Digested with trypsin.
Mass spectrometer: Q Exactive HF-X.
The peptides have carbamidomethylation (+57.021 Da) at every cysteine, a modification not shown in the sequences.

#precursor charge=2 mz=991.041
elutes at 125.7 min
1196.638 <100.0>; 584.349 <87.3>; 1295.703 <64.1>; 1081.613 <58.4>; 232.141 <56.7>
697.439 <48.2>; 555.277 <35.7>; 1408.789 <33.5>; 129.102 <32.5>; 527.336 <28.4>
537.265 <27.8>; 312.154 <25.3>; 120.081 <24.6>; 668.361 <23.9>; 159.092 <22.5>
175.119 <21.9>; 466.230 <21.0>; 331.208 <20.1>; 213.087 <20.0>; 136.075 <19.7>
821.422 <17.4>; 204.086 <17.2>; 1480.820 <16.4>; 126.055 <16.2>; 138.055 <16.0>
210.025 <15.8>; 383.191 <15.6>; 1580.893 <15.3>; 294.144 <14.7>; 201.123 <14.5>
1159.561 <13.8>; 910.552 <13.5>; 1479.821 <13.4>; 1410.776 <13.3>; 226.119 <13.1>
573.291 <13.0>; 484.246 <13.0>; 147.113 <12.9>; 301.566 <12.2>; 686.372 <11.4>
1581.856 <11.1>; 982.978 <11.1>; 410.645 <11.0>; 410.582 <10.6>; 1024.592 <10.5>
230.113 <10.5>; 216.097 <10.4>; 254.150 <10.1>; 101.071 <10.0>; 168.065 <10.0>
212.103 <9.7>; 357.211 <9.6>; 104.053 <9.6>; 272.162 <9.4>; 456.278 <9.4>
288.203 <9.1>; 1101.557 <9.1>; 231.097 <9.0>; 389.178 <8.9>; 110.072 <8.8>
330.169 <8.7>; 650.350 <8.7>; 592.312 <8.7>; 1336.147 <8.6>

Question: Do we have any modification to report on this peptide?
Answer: The answer is no.

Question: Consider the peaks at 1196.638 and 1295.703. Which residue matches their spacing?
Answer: Measured gap 99.065 versus residue mass 99.068: a match to valine (V).

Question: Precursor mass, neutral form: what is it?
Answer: Applying (m/z − 1.00728) × 2 yields 1980.067 Da.

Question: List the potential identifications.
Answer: ETVATALVDGNNVLGPVVGR
Confidence: confident

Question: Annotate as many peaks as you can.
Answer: 1196.64 is y12 | 584.35 is y6 | 1295.70 is y13 | 1081.61 is y11 | 232.14 is y2 | 697.44 is y7 | 555.28 is b6-18 | 1408.79 is y14 | 527.34 is y5 | 312.15 is b3-18 | 668.36 is b7-18 | 175.12 is y1 | 331.21 is y3 | 213.09 is b2-18 | 1480.82 is y15 iso1 | 383.19 is b4-18 | 1580.89 is y16 | 201.12 is internal-TV | 910.55 is y9 | 1479.82 is y15 | 573.29 is b6 | 484.25 is b5-18 | 686.37 is b7 | 1024.59 is y10 | 254.15 is internal-GPV | 357.21 is internal-ATAL | 272.16 is internal-TVA | 231.10 is b2 | 330.17 is b3

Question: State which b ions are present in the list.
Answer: b2, b3, b6 and b7.

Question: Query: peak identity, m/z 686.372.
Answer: m/z 686.372 is labelled b7, which refers to the first 7 residues (ETVATAL), charge 1+.

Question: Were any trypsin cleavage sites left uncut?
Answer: No missed cleavages.

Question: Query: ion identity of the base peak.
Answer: The peak at m/z 1196.638 belongs to y12, i.e. the last 12 residues (DGNNVLGPVVGR), charge 1+.